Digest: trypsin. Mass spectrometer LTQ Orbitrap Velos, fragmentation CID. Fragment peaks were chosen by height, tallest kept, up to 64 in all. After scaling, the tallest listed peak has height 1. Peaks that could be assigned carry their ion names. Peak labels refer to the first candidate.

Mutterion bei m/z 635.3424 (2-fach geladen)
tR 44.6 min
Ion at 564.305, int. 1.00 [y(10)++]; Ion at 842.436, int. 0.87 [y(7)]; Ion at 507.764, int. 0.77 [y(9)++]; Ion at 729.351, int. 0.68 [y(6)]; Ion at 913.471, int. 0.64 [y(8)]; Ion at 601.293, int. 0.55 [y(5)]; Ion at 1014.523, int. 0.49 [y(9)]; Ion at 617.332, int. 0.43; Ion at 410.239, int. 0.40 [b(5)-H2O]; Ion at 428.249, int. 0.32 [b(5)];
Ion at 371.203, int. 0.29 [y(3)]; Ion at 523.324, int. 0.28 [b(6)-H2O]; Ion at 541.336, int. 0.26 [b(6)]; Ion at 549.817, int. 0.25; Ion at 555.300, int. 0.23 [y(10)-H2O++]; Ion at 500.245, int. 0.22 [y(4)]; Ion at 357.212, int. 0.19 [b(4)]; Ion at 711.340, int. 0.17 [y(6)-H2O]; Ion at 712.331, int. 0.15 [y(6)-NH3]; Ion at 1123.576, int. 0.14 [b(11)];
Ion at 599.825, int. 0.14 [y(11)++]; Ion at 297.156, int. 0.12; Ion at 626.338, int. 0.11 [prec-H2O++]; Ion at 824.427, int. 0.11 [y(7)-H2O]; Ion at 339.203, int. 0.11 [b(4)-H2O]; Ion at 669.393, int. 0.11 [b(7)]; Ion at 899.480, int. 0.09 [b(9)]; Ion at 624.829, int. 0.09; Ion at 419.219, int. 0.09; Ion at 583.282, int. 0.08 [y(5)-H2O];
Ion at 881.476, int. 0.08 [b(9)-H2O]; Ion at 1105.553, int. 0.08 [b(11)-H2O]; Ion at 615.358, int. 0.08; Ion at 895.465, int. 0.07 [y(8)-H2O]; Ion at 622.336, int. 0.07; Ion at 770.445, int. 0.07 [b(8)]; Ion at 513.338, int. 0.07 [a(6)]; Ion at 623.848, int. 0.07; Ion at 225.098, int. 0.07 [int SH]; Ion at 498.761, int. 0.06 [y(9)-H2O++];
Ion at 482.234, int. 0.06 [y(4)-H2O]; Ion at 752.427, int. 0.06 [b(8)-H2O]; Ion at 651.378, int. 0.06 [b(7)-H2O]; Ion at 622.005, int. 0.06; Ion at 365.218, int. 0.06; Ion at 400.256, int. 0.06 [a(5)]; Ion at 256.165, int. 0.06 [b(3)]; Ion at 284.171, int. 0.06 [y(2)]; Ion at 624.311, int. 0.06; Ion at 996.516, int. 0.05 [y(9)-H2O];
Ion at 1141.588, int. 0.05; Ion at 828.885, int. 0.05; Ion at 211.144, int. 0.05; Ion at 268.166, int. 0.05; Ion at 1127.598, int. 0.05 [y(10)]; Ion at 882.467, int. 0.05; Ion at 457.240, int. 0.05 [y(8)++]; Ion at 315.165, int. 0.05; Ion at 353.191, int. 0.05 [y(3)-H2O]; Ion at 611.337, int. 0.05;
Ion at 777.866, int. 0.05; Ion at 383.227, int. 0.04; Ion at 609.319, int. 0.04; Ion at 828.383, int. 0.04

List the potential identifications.
AALTALQTESHK (confidence 0.99)

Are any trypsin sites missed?
No, none.

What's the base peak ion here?
At m/z 564.305 the ion is y(10)++, which denotes the last 10 residues (LTALQTESHK), charge 2+.

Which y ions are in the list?
y2, y3, y4, y5, y6, y7, y8, y9, y10 and y11.

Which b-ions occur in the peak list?
b3, b4, b5, b6, b7, b8, b9 and b11.